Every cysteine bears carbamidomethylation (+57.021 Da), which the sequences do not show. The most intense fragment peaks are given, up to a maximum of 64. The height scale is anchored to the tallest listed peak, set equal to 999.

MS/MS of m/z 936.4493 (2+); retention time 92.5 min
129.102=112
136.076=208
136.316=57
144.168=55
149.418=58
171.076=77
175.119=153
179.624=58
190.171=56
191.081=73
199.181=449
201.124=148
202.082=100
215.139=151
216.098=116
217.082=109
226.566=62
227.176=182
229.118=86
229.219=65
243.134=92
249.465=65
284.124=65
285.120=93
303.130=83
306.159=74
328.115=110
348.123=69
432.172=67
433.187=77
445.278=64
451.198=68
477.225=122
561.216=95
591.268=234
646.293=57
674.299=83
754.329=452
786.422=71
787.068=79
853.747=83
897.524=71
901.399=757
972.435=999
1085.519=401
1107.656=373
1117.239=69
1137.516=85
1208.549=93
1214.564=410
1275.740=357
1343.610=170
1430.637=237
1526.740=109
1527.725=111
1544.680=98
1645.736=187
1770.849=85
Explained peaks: imm. Y 136.076; y1 175.119; a2 199.181; NS internal 202.082; IT internal 215.139; TN internal 216.098; SE internal 217.082; b2 227.176; EI internal 243.134; TNS-H2O internal 285.120; TNS internal 303.130; y2 306.159; TNSE internal 432.172; y4 477.225; y5 591.268; y6 754.329; y7 901.399; y8 972.435; y9 1085.519; y10 1214.564; y11 1343.610; y12 1430.637; y13 1544.680; y14 1645.736
Top hit: LITNSEEIAFYNGNMR
Confidence: 99%
Alternatives: n/a
Modified residues: none | Elemental formula: C81H126N22O27S | Error: -2.3 ppm | Matched intensity: 65% | Protein: ATP-binding cassette sub-family D member 3 (abcd3a, A0A8C4HLA8) | Species: Dicentrarchus labrax | Observed mass: 1870.884 Da | Residues whose order the peaks leave open: G13-N14

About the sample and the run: This one is from Dicentrarchus labrax. European seabass juveniles were fed plant-based diets with four dietary methionine levels (0.77%, 1%, 1.36% and 1.66% w/w; 1% is the reference diet) for 85 days in triplicate tanks. Liver proteomes of three fish per tank (nine per diet) were compared by label-free shotgun proteomics to assess the hepatic response to methionine supplementation. Sample details: material: liver; time: 85 days of feeding. The digest was prepared with trypsin. Instrument | Q Exactive.